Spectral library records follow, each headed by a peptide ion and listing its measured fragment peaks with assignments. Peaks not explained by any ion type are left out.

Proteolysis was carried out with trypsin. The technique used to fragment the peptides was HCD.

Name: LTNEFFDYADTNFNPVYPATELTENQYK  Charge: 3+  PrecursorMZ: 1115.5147
169.10: 4 (int(PA)), 197.13: 18 (b2-H2O), 215.14: 4 (b2)
216.10: 5 (int(TN)), 244.09: 7 (int(NE)), 262.12: 5 (int(NF))
270.14: 4 (int(PAT)), 310.17: 5 (y2), 311.17: 9 (b3-H2O)
329.18: 3 (b3), 345.14: 5 (int(TNE)), 360.19: 7 (int(PVY))
391.16: 6 (int(NEF)), 399.19: 5 (int(PATE)), 458.23: 8 (b4)
492.21: 4 (int(TNEF)), 512.27: 5 (int(PATEL)), 535.25: 4 (y4-NH3)
552.28: 11 (y4), 577.30: 4 (a5), 587.29: 3 (b5-H2O)
605.29: 7 (b5), 638.32: 5 (y11-H2O²⁺), 647.32: 11 (y11²⁺)
681.32: 8 (y5), 728.85: 11 (y12²⁺), 752.36: 6 (b6)
782.37: 16 (y6), 867.38: 8 (b7), 895.46: 11 (y7)
1012.45: 4 (b8-H2O), 1013.43: 4 (b8-NH3), 1024.49: 9 (y8)
1030.45: 7 (b8), 1084.46: 4 (b9-NH3), 1101.49: 6 (b9)
1125.54: 15 (y9), 1196.58: 8 (y10), 1216.51: 4 (b10)
1275.61: 5 (y11-H2O), 1276.61: 11 (y11-NH3), 1293.63: 100 (y11)
1431.61: 5 (b12), 1439.67: 4 (y12-NH3), 1456.70: 35 (y12)
1555.77: 4 (y13), 1578.66: 4 (b13), 1652.82: 19 (y14)
1675.69: 4 (b14-NH3), 1692.71: 4 (b14)
Probability: 99%

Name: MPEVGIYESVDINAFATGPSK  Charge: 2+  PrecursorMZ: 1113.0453
147.11: 16 (y1), 326.17: 89 (int(PEV)), 358.14: 100 (b3)
383.19: 44 (int(PEVG)), 388.22: 46 (y4), 457.22: 18 (b4)
489.27: 70 (y5), 496.28: 30 (int(PEVGI)), 514.23: 43 (b5)
560.30: 64 (y6), 599.32: 52 (a6), 627.32: 40 (b6)
707.37: 37 (y7), 778.41: 34 (y8), 892.45: 34 (y9)
1120.56: 32 (y11), 1435.71: 49 (y14), 1598.78: 96 (y15)
1768.88: 32 (y17)
Probability: 99%

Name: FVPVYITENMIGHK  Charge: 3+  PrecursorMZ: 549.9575
147.11: 8 (y1), 167.09: 2 (int(GH-CO)), 169.13: 85 (int(VP-CO))
195.09: 13 (int(GH)), 197.13: 80 (int(VP)), 219.15: 100 (a2)
235.14: 7 (int(VY-CO)), 247.14: 15 (b2), 249.16: 26 (int(YI-CO))
263.14: 7 (int(VY)), 266.16: 8 (y2-H2O), 277.15: 8 (int(YI))
284.17: 11 (y2), 323.18: 6 (y3-H2O), 341.19: 36 (y3)
345.14: 4 (int(TEN)), 360.19: 62 (int(PVY)), 454.28: 24 (y4)
473.28: 10 (int(PVYI)), 574.33: 6 (int(PVYIT)), 585.32: 15 (y5)
603.30: 7 (y10²⁺), 682.33: 5 (y6-NH3), 699.36: 20 (y6)
810.40: 5 (y7-H2O), 811.39: 6 (y7-NH3), 828.40: 14 (y7)
911.44: 6 (y8-H2O), 912.43: 6 (y8-NH3), 929.45: 63 (y8)
1042.53: 28 (y9), 1187.58: 4 (y10-H2O), 1188.58: 5 (y10-H2O 13C)
1205.60: 44 (y10), 1304.65: 4 (y11)
Probability: 99%

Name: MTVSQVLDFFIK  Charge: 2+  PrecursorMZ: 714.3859
147.11: 20 (y1), 173.13: 20 (int(TV-CO)), 183.11: 3 (int(TV-H2O))
187.11: 10 (int(VS)), 201.12: 9 (int(TV)), 205.10: 44 (a2)
215.08: 100 (b2-H2O), 216.10: 22 (int(SQ)), 233.10: 61 (b2)
260.20: 23 (y2), 263.10: 3 (int(DF)), 267.15: 3 (int(FF-CO))
295.14: 11 (int(FF)), 297.16: 11 (int(VSQ-H2O)), 314.15: 42 (b3-H2O)
315.17: 27 (int(VSQ)), 328.19: 4 (int(VLD)), 332.16: 9 (b3)
376.19: 14 (int(LDF)), 401.19: 3 (b4-H2O), 407.27: 24 (y3)
410.17: 15 (int(DFF)), 419.20: 3 (b4), 428.25: 3 (int(SQVL))
496.28: 11 (y8-H2O²⁺), 523.26: 12 (int(LDFF)), 554.33: 43 (y4)
669.36: 34 (y5), 782.44: 59 (y6), 881.51: 58 (y7)
992.54: 18 (y8-NH3), 1009.57: 25 (y8), 1096.60: 90 (y9)
1195.68: 38 (y10), 1296.71: 5 (y11)
Probability: 99%

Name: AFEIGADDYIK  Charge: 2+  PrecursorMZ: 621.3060
147.11: 9 (y1), 191.12: 100 (a2), 215.14: 12 (int(EI-CO))
219.11: 74 (b2), 225.12: 2 (int(EI-H2O)), 243.13: 2 (int(EI))
244.09: 2 (int(GAD)), 249.12: 5 (int(FE-CO)), 251.10: 1 (int(DY-CO))
260.20: 9 (y2), 277.12: 10 (int(FE)), 279.10: 4 (int(DY))
302.10: 4 (int(ADD)), 320.16: 1 (a3), 348.16: 32 (b3)
357.18: 2 (int(IGAD)), 359.12: 9 (int(GADD)), 390.20: 1 (int(FEI))
394.13: 4 (int(DDY)), 423.26: 11 (y3), 465.16: 4 (int(ADDY))
538.29: 14 (y4), 653.31: 13 (y5), 724.35: 10 (y6)
763.36: 1 (y7-H2O), 781.37: 76 (y7), 894.46: 41 (y8)
1005.49: 8 (y9-H2O), 1023.50: 20 (y9)
Probability: 99%